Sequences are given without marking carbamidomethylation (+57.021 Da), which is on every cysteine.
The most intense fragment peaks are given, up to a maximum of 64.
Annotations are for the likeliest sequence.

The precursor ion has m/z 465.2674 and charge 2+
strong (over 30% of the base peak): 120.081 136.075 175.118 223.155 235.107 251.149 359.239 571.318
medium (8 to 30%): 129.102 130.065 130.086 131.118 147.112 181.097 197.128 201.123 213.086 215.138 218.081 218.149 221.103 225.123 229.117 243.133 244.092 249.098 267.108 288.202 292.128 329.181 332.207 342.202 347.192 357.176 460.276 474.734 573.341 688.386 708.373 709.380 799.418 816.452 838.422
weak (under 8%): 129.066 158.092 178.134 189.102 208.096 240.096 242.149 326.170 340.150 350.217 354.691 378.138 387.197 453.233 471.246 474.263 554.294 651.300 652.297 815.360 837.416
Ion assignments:
* 147.112 = y1
* 218.149 = y2
* 347.192 = y3
* 460.276 = y4
* 688.386 = y6
* 816.452 = y7
* 242.149 = b2
* 357.176 = b3
* 129.102 = y1-H2O
* 130.086 = y1-NH3
* 201.123 = y2-NH3
* 799.418 = y7-NH3
* 225.123 = b2-NH3
* 340.150 = b3-NH3
* 453.233 = b4-NH3
* 329.181 = a3
Candidates:
#1 LQDLLEAK: confident
Elemental formula: C41H72N10O14; Calculated mass: 928.5229 Da; Error: -2.9 ppm; Bond coverage: 7 of 7; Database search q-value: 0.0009; Protein's organism: Mus musculus

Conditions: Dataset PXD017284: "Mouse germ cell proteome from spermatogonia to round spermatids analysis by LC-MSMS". Organism of origin: Mus musculus. Digest: trypsin. Peptides were fragmented with HCD and the spectra were recorded on Q Exactive HF.